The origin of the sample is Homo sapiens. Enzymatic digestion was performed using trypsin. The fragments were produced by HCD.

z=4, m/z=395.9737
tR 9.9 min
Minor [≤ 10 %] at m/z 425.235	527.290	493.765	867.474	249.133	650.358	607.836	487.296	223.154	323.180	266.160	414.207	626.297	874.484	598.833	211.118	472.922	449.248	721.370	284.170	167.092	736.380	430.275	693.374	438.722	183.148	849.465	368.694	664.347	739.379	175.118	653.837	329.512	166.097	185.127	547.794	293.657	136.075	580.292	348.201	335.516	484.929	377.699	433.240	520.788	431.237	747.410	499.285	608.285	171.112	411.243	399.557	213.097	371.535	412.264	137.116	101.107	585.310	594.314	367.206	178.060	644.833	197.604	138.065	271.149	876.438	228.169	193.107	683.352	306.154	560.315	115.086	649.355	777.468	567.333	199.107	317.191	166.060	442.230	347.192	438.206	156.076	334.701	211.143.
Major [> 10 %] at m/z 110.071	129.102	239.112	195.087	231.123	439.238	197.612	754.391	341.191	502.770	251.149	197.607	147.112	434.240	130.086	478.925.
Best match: KHTPLHLAARN(deam)GHK, 0.99
Modifications: deamidation on N11 | Precursor error: -2.4 ppm | Share of listed intensity explained: 46% | Observed mass: 1579.866 Da
Peak labels: [(101.11, "a1"), (110.07, "imm. H"), (129.10, "y1-H2O"), (130.09, "y1-NH3"), (147.11, "y1"), (249.13, "b2-NH3"), (266.16, "b2"), (284.17, "y2"), (323.18, "y3-H2O"), (335.52, "y9+++"), (341.19, "y3"), (348.20, "PLH internal"), (367.21, "b3"), (377.70, "y7++"), (412.26, "LAAR internal"), (414.21, "AARN(deam) internal"), (433.24, "b12+++"), (434.24, "y8++"), (438.21, "y4-H2O"), (439.24, "y12+++"), (449.25, "HTPL internal"), (478.93, "b13+++"), (484.93, "y13+++"), (502.77, "y9++"), (560.32, "b5-NH3"), (607.84, "y11++"), (649.36, "b12++"), (683.35, "y6"), (754.39, "y7"), (867.47, "y8")]